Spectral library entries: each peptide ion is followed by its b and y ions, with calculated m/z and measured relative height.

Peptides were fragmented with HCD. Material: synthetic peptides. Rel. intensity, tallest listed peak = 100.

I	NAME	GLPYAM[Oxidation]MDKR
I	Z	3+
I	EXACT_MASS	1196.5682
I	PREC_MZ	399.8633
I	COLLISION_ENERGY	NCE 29
#Peak m/z|Height|assignment
152.111|1|y2^2
171.113|22|b2
175.119|34|y1
275.144|1|y4^2
303.214|100|y2
348.662|14|y5^2
384.181|34|y6^2
418.241|12|y3
465.712|65|y7^2
514.239|39|y8^2
549.281|20|y4
696.317|19|y5
767.354|39|y6
930.417|22|y7

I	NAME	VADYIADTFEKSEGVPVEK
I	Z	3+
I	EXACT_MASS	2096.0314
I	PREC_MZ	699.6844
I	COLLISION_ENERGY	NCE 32
#Peak m/z|Height|assignment
147.113|11|y1
171.113|33|b2
276.155|24|y2
286.140|39|b3
375.224|4|y3
449.203|7|b4
472.277|100|y4
486.772|4|y9^2
551.293|2|y10^2
562.287|3|b5
571.345|5|y5
624.827|5|y11^2
628.366|11|y6
675.351|14|y12^2
732.864|11|y13^2
757.409|7|y7
768.383|43|y14^2
824.925|30|y15^2
844.441|19|y8
906.457|12|y16^2
963.970|21|y17^2
972.536|13|y9
999.489|15|y18^2
1101.579|11|y10
1248.647|9|y11
1340.637|2|b12
1349.695|6|y12
1464.722|9|y13
1526.701|3|b14
1535.759|9|y14

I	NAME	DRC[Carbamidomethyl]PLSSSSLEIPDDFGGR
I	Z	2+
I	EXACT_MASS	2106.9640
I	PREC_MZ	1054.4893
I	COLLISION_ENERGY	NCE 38
#Peak m/z|Height|assignment
175.119|20|y1
272.135|25|b2
432.166|16|b3
436.230|100|y4
551.257|42|y5
763.337|39|y7
876.421|18|y8
996.976|49|y18^2
1205.580|7|y11
1232.558|23|b11
1557.721|8|b14

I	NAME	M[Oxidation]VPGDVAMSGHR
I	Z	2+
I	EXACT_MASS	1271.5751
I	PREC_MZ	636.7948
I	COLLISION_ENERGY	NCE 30
#Peak m/z|Height|assignment
175.119|5|y1
247.111|17|b2
456.231|5|y4
465.217|2|y9^2
513.743|82|y10^2
587.272|8|y5
658.309|14|y6
757.377|9|y7
872.404|4|y8
929.426|8|y9
1026.479|100|y10
1125.547|4|y11

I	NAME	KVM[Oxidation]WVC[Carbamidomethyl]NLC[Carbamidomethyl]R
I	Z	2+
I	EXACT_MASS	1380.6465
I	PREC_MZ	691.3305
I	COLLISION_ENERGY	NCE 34
#Peak m/z|Height|assignment
175.119|42|y1
228.171|27|b2
335.150|18|y2
375.206|14|b3
448.234|12|y3
504.231|2|y7^2
561.285|4|b4
562.277|23|y4
577.749|6|y8^2
722.307|100|y5
821.376|82|y6
934.427|2|b7
1007.455|84|y7
1047.511|3|b8
1154.490|21|y8
1253.559|7|y9

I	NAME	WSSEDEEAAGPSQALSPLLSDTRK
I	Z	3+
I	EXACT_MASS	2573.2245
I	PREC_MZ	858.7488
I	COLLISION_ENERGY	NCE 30
#Peak m/z|Height|assignment
147.113|1|y1
274.119|18|b2
303.214|2|y2
404.262|36|y3
465.274|31|y8^2
490.193|3|b4
508.790|20|y9^2
519.289|8|y4
565.332|1|y10^2
600.851|2|y11^2
605.220|4|b5
606.321|30|y5
664.880|1|y12^2
708.396|1|y13^2
719.405|28|y6
734.263|4|b6
756.923|19|y14^2
785.433|47|y15^2
820.952|31|y16^2
832.489|10|y7
856.471|22|y17^2
863.305|4|b7
920.992|17|y18^2
929.541|100|y8
934.342|6|b8
985.513|13|y19^2
1005.380|11|b9
1016.573|73|y9
1043.027|15|y20^2
1062.401|7|b10
1107.548|7|y21^2
1129.658|30|y10
1151.064|26|y22^2
1194.580|20|y23^2
1200.695|25|y11
1328.753|5|y12
1415.785|2|y13
1445.582|2|b14
1512.838|6|y14
1569.859|8|y15
1640.897|2|y16

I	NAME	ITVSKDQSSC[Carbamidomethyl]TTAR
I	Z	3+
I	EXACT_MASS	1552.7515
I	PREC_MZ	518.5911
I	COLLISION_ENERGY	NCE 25
#Peak m/z|Height|assignment
175.119|1|y1
215.139|19|b2
224.629|1|y4^2
246.156|1|y2
304.645|1|y5^2
314.207|1|b3
347.204|2|y3
348.161|1|y6^2
386.714|1|b7^2
391.677|1|y7^2
401.239|1|b4
430.230|2|b8^2
448.251|5|y4
473.746|1|b9^2
553.761|1|b10^2
577.267|6|y10^2
604.285|1|b11^2
608.282|5|y5
620.783|30|y11^2
644.361|1|b6
654.809|1|b12^2
670.317|100|y12^2
695.314|4|y6
720.841|69|y13^2
772.420|1|b7
782.346|3|y7
859.452|1|b8
910.405|2|y8
946.484|1|b9
1025.432|4|y9
1153.527|1|y10
1240.559|1|y11

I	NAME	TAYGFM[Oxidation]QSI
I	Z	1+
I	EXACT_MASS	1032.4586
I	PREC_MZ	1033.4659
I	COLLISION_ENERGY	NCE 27
#Peak m/z|Height|assignment
132.102|3|y1
173.092|3|b2
336.155|7|b3
347.193|29|y3
393.177|17|b4
494.228|100|y4
540.245|29|b5
641.296|20|y5
687.281|37|b6
698.318|20|y6
815.339|33|b7
861.381|86|y7
902.371|26|b8
932.418|5|y8

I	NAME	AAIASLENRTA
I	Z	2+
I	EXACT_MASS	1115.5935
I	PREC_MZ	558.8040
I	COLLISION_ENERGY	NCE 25
#Peak m/z|Height|assignment
143.081|14|b2
191.103|9|y2
256.166|93|b3
327.203|43|b4
347.204|6|y3
352.190|2|y6^2
395.706|5|y7^2
414.235|17|b5
431.225|8|y8^2
461.247|26|y4
463.756|8|b9^2
487.767|41|y9^2
514.280|9|b10^2
523.285|3|y10^2
527.319|6|b6
590.289|59|y5
656.361|3|b7
703.373|34|y6
770.404|1|b8
790.405|100|y7
861.442|92|y8
926.505|6|b9
974.527|11|y9
1027.553|1|b10
1045.564|1|y10

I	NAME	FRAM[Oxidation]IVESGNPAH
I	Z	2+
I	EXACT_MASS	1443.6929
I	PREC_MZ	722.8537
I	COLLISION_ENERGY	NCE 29
#Peak m/z|Height|assignment
156.077|100|y1
227.114|5|y2
304.177|2|b2
324.167|37|y3
367.705|1|b6^2
375.214|1|b3
432.226|1|b7^2
438.210|2|y4
475.742|1|b8^2
495.231|3|y5
504.253|1|b9^2
522.249|2|b4
561.274|6|b10^2
582.263|6|y6
609.800|3|b11^2
635.333|2|b5
645.319|2|b12^2
711.306|3|y7
734.402|5|b6
810.374|2|y8
863.444|7|b7
923.458|1|y9
950.476|2|b8
1007.498|5|b9
1121.541|39|b10
1141.531|1|y11
1218.594|1|b11
1289.631|29|b12

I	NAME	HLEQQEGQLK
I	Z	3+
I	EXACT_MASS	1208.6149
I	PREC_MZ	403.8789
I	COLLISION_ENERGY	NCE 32
#Peak m/z|Height|assignment
147.113|55|y1
251.150|100|b2
260.197|32|y2
380.193|28|b3
445.277|52|y4
508.251|28|b4
574.320|28|y5

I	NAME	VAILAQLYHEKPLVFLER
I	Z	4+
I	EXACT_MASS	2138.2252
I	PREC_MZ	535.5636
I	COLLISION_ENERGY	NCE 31
#Peak m/z|Height|assignment
171.113|51|b2
175.119|9|y1
282.661|2|y4^2
284.197|11|b3
304.162|4|y2
332.195|1|y5^2
397.281|1|b4
417.246|9|y3
423.243|1|y10^3
437.263|18|y7^2
477.598|1|y11^3
501.311|4|y8^2
515.293|1|y12^3
557.979|5|y13^3
564.314|33|y4
565.832|2|y9^2
581.658|29|y14^3
596.377|1|b6
619.352|34|y15^3
633.864|1|b11^2
634.362|24|y10^2
657.047|10|y16^3
663.382|23|y5
680.726|5|y17^3
715.893|28|y11^2
772.435|29|y12^2
776.466|7|y6
836.464|23|y13^2
871.983|100|y14^2
873.519|51|y7
928.525|53|y15^2
985.067|1|y16^2
1001.614|10|y8
1130.657|10|y9
1267.716|5|y10
1430.779|2|y11
1543.863|1|y12

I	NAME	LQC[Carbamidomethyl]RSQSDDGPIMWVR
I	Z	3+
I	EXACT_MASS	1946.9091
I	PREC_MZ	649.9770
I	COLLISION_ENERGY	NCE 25
#Peak m/z|Height|assignment
175.119|4|y1
242.150|32|b2
274.187|4|y2
387.190|9|b6^2
401.226|40|y6^2
429.736|11|y7^2
430.706|5|b7^2
460.267|26|y3
488.219|13|b8^2
545.733|17|b9^2
574.243|18|b10^2
591.307|40|y4
622.770|12|b11^2
679.312|12|b12^2
704.391|11|y5
744.832|5|b13^2
773.875|4|y13^2
801.444|35|y6
853.891|100|y14^2
858.465|30|y7
917.920|24|y15^2
973.492|21|y8
975.431|5|b8
1090.458|16|b9
1147.480|19|b10